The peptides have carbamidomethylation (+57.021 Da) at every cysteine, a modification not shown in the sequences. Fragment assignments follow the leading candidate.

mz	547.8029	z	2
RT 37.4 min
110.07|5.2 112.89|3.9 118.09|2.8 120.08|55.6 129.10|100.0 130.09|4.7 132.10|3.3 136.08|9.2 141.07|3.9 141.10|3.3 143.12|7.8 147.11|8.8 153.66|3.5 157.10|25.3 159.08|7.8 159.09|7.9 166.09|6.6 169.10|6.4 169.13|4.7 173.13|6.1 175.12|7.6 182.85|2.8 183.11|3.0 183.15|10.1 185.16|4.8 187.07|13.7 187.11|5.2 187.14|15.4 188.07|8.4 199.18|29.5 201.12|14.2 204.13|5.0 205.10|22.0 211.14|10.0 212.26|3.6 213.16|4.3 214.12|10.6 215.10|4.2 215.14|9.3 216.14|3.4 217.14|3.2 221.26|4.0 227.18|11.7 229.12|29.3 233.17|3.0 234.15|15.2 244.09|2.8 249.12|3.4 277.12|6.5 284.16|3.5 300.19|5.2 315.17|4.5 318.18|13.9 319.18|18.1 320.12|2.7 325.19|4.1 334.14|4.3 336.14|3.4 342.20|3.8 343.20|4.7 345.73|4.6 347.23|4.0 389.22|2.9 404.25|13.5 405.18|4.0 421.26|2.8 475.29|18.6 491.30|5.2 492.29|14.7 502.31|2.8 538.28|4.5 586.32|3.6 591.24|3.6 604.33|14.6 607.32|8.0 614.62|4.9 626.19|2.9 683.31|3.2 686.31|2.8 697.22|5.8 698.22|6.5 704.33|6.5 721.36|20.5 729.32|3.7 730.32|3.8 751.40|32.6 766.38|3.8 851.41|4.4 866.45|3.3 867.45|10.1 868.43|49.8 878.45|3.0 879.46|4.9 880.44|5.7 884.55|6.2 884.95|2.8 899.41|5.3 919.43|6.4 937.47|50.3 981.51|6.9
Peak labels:
120.08	immonium F
175.12	y1
199.18	a2
227.18	b2
318.18	internal AFV
334.14	internal DAF
421.26	y3
492.29	y4
607.32	y5
721.36	y6
851.41	y7-NH3
868.43	y7
981.51	y8
Likeliest peptide: LLFNDAFVR (0.99)
Elemental formula: C52H79N13O13; Calculated monoisotopic mass: 1093.5920 Da; Precursor mass error: -0.7 ppm; Share of listed intensity explained: 24%; Backbone bonds with an ion: 7 of 8; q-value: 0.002; Source protein: Histone demethylase JHD2 (JHD2, P47156); Residues: 575-583; Organism: Saccharomyces cerevisiae; Neutral mass: 1093.591 Da; Cleavage: one end was not made by the enzyme

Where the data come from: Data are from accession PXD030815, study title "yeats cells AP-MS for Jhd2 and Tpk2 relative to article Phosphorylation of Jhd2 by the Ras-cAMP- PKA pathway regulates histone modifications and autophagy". The analysed material came from Saccharomyces cerevisiae. Experimental condition: material: affinity-purified protein complexes from cell lysate; medium: YPD rich medium; time: grown to OD600 1.0; extract: anti-FLAG or IgG bead affinity purification, on-bead trypsin digest. The peptides come from proteins digested with trypsin. The mass spectrometer used was Q Exactive HF, with HCD as the fragmentation method.